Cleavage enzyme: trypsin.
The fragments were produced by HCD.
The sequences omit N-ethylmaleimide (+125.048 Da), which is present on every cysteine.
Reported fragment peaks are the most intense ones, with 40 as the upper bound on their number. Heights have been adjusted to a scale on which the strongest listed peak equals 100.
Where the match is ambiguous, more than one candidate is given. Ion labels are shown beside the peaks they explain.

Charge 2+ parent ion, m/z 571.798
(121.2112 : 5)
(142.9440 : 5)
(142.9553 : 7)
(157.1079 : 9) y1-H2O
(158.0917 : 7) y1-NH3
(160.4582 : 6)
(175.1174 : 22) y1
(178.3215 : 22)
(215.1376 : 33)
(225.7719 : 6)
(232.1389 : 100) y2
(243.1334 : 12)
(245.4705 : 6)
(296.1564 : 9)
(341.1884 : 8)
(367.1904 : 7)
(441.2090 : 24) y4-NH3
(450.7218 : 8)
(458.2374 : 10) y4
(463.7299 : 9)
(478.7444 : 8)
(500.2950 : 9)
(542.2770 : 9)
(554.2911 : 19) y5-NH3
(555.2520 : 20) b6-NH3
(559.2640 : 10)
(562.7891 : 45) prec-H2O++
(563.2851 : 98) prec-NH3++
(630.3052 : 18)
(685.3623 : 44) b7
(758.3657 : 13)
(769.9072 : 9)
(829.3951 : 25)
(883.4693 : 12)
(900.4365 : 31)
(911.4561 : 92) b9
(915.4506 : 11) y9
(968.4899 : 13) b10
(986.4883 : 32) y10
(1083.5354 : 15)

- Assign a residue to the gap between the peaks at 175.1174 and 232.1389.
  Taking the difference yields 57.0215, in agreement with glycine (G), residue mass 57.0215.

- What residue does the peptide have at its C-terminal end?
  The residue is arginine (R).

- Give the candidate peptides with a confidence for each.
  RASAADLPEGR
Certainty: 98%
Not ruled out: nothing close
Further peaks fit a co-eluting peptide: EIAAQAMSHGK [z=2] - b2 243.1334, y5 559.2640, y6 630.3052, y8 829.3951, y9 900.4365